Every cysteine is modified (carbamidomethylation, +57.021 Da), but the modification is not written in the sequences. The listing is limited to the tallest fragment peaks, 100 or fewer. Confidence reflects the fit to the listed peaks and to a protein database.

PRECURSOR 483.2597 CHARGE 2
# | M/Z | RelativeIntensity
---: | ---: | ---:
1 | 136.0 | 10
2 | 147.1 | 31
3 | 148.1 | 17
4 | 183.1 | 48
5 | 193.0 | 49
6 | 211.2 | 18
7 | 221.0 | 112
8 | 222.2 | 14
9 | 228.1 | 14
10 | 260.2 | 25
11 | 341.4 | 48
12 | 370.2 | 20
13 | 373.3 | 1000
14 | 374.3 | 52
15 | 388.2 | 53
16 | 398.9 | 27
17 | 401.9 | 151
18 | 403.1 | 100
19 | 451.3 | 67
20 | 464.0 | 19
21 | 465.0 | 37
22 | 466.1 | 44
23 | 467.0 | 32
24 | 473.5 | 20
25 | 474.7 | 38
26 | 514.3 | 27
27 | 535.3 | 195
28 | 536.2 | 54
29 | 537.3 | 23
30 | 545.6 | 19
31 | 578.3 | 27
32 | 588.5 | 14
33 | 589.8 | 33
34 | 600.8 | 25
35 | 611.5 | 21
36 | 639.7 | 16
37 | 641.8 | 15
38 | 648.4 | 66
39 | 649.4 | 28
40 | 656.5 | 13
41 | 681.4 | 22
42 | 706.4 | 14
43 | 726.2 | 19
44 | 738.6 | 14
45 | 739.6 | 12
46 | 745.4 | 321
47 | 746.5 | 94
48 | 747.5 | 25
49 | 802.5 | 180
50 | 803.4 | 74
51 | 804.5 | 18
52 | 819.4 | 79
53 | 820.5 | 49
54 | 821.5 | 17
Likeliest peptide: YGPIM[+15.9949]QIK, 50%; alternatively YGPIM[+15.9949]QLK, 50%
Interpreted peaks under the best match: 147.1 (y1); 221.0 (b2); 260.2 (y2); 373.3 (y6 2+); 388.2 (y3); 401.9 (y7 2+); 535.3 (y4); 536.2 (y4 M+1); 578.3 (b5); 648.4 (y5); 649.4 (y5 M+1); 745.4 (y6); 746.5 (y6 M+1); 802.5 (y7); 803.4 (y7 M+1); 819.4 (b7); 820.5 (b7 M+1)

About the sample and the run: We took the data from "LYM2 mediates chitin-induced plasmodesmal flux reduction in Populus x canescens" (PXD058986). The sample is from Populus tremula x Populus alba. Experimental condition: strain: INRA 717-1B4; material: leaf; extract: chitin bead affinity pull-down, SDS-PAGE gel slice in-gel tryptic digest. Protease: trypsin. Source instrument: LTQ Orbitrap Velos. MS2 resolution: low (0.5 m/z tolerance).